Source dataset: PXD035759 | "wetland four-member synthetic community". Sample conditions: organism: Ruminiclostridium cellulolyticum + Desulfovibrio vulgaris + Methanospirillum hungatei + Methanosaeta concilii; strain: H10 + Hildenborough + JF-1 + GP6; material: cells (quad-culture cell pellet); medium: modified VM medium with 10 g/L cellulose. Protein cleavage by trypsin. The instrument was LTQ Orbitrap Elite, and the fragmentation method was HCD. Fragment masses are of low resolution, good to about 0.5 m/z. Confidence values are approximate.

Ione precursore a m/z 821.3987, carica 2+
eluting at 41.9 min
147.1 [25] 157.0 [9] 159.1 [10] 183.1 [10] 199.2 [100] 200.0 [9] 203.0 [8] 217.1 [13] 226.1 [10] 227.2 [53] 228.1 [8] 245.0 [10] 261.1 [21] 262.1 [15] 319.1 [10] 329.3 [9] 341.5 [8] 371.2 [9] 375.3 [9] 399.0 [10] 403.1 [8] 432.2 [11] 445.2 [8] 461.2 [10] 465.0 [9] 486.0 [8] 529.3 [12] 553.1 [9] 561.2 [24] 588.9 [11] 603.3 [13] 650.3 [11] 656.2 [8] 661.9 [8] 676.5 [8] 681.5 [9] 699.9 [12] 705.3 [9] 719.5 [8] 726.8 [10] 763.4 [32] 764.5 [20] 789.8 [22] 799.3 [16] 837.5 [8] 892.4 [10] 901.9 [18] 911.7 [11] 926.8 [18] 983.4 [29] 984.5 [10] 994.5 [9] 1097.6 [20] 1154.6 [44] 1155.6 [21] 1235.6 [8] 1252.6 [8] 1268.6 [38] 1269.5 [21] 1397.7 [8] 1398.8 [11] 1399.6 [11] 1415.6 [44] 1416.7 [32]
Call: IIFNGNGYSDEWVK, 99%
Mass error: -0.4 ppm; Share of listed intensity explained: 52%; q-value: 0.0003; Organism: Ruminiclostridium cellulolyticum; Residues the ladder does not order: G7-Y8, S9-D10, W12-V13
Peak labels:
  147.1 y1
  159.1 immonium W
  199.2 a2
  227.2 b2
  432.2 y3
  561.2 y4
  763.4 y6
  764.5 y6 13C
  983.4 y8
  984.5 y8 13C
  1097.6 y9
  1154.6 y10
  1155.6 y10 13C
  1268.6 y11
  1269.5 y11 13C
  1415.6 y12
  1416.7 y12 13C